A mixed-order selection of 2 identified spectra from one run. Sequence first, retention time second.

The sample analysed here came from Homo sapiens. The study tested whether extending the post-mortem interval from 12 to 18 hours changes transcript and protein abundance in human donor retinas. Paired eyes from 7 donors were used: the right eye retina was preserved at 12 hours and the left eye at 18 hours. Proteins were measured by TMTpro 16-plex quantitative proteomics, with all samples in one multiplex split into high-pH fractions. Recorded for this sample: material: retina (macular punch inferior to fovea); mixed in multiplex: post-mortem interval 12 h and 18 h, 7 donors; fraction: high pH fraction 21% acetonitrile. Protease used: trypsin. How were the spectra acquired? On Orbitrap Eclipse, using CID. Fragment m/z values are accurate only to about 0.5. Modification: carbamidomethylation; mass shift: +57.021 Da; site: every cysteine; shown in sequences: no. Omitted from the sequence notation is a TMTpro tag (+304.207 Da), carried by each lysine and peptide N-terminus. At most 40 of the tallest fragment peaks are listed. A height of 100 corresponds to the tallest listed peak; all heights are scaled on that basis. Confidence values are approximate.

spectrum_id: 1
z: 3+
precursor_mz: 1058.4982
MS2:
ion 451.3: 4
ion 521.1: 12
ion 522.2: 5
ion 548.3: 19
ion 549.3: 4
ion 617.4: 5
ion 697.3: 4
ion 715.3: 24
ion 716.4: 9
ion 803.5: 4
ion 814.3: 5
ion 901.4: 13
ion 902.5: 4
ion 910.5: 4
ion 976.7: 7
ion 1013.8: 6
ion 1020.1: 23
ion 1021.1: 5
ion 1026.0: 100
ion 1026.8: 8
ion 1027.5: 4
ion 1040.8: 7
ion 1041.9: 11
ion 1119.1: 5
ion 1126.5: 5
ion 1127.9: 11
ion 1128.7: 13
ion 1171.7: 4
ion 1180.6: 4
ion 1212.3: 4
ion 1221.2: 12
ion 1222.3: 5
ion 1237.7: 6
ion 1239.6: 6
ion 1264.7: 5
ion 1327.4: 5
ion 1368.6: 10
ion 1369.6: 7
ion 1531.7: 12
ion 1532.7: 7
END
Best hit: DLTEFSELEYSEM(+15.99)GSSFSVS(+79.97)PK
Estimated confidence: 99%
Annotation: 548.3 is y2, 549.3 is y2 M+1, 617.4 is y3-H3PO4, 697.3 is y3-H2O, 715.3 is y3, 803.5 is y5-H3PO4, 814.3 is y4, 901.4 is y5, 902.5 is y5 M+1, 910.5 is b5, 1020.1 is b15^2+, 1026.0 is p-H3PO4^3+, 1126.5 is b7, 1127.9 is b17-H2O^2+, 1171.7 is b18-H2O^2+, 1180.6 is b18^2+, 1221.2 is b19-H2O^2+, 1239.6 is b8, 1264.7 is b20-H3PO4^2+, 1368.6 is b9, 1369.6 is b9 M+1, 1531.7 is b10, 1532.7 is b10 M+1
Recorded at 91.0 min

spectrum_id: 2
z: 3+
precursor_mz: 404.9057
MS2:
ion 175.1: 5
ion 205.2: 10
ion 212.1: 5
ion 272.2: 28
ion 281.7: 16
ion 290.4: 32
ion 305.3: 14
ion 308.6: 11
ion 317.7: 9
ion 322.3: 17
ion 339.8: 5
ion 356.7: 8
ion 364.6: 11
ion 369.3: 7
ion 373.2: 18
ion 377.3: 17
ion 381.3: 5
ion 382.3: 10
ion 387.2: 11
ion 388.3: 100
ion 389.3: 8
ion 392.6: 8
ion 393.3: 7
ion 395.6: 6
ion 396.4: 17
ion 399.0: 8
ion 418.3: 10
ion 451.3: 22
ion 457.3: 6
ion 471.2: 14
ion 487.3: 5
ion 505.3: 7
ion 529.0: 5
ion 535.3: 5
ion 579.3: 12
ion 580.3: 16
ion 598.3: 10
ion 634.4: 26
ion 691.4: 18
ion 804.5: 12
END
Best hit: ISEGLHPR
Estimated confidence: 99%
Annotation: 175.1 is y1, 205.2 is y3^2+, 272.2 is y2, 290.4 is y5^2+, 399.0 is p-H2O^3+, 418.3 is b1, 471.2 is b6^2+, 487.3 is b2-H2O, 505.3 is b2, 579.3 is y5, 634.4 is b3, 691.4 is b4, 804.5 is b5
Recorded at 29.2 min